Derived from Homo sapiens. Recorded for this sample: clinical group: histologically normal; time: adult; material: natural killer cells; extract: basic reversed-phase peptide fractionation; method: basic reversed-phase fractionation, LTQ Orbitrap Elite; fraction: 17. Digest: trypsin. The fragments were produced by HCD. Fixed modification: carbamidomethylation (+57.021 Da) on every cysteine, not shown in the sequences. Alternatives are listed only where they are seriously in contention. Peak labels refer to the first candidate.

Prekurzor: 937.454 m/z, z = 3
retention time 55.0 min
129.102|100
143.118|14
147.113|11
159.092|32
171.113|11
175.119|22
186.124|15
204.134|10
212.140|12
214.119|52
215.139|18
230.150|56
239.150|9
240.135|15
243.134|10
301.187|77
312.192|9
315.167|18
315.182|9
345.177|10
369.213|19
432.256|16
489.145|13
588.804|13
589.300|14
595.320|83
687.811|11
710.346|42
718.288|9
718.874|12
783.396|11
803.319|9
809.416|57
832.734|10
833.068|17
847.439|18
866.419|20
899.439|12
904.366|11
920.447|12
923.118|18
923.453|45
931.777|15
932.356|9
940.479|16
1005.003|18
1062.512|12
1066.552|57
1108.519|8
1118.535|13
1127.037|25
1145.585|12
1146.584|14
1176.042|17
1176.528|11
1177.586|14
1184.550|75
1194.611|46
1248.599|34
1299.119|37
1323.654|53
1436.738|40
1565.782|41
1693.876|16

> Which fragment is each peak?
175.119 y1 +R | 432.256 y4 +SGL | 595.320 y5 +Y | 710.346 y6 +D | 809.416 y7 +V | 1066.552 y9 +KE | 1194.611 y10 +Q | 1323.654 y11 +E | 1436.738 y12 +L | 718.874 y12(2+) | 1565.782 y13 +E | 783.396 y13(2+) | 1693.876 y14 +K | 847.439 y14(2+) | 940.479 y15(2+) +W | 1005.003 y16(2+) +E | 1062.512 y17(2+) +D | 1127.037 y18(2+) +E | 1184.550 y19(2+) +D | 1248.599 y20(2+) +K | 832.734 y20(3+) | 1299.119 y21(2+) +T | 866.419 y21(3+) | 899.439 y22(3+) +V | 214.119 b2 +[Carbamyl]-AV | 315.167 b3 +T | 687.811 b11(2+) | 1108.519 b18(2+) | 920.447 y8-18 | 1177.586 y10-17 | 588.804 y10-18(2+) | 589.300 y10-17(2+) | 1176.042 y19-17(2+) | 186.124 a2 | 931.777 precursor-17(3+) | 143.118 internal-GL-28 | 171.113 internal-GL | 212.140 internal-TK-18 | 215.139 internal-EL-28 | 230.150 internal-TK | 243.134 internal-EL | 315.182 internal-WK | 345.177 internal-TKD | 489.145 internal-DEDE | 159.092 immonium W | 833.068 y20(3+) 13C

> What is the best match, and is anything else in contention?
  [Carbamyl]-AVTKDEDEWKELEQKEVDYSGLR	high